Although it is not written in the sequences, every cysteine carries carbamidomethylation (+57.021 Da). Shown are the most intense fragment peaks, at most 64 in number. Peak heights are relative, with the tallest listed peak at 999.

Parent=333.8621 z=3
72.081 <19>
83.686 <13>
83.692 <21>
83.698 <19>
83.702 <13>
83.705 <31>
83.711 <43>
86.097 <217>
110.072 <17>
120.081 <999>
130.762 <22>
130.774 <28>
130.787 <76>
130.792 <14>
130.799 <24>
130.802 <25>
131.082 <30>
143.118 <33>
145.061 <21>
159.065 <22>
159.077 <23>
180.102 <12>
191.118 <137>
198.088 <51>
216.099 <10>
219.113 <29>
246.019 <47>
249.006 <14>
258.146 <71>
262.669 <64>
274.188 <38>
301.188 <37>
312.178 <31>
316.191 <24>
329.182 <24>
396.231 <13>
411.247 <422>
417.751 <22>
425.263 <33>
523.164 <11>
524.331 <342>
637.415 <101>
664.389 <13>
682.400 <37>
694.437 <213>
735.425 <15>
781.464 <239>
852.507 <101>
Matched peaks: [(120.081, "imm F"), (411.247, "y3"), (524.331, "y4"), (781.464, "y7"), (86.097, "imm L/I"), (694.437, "y6"), (191.118, "a2"), (852.507, "y8"), (637.415, "y5"), (258.146, "int. SGL"), (262.669, "y4++"), (198.088, "int. ASG-H2O"), (274.188, "y2"), (131.082, "int. AS-CO"), (219.113, "b2"), (329.182, "int. ASGL"), (159.077, "int. AS"), (417.751, "y8-H2O++"), (145.061, "int. SG"), (72.081, "imm V"), (110.072, "imm H"), (216.099, "int. ASG")]
Leading candidate: FASGLIHRV
Probability: 99%
Modified residues: none
Elemental formula: C46H74N14O11
Intensity explained: 83%
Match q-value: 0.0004
Organism: Homo sapiens
Measured neutral mass: 998.564 Da
Order taken from the database: R8-V9

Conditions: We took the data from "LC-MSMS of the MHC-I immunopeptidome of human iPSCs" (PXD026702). The sample is from Homo sapiens. Sample details: strain: Fibro-iPSC; material: cells; treatment: interferon gamma; dose: 40 ng/mL; time: 72 hours; extract: MHC class I immunoprecipitation (W6/32). Note that the peptides were measured with no protease digestion. MS instrument: Q Exactive HF.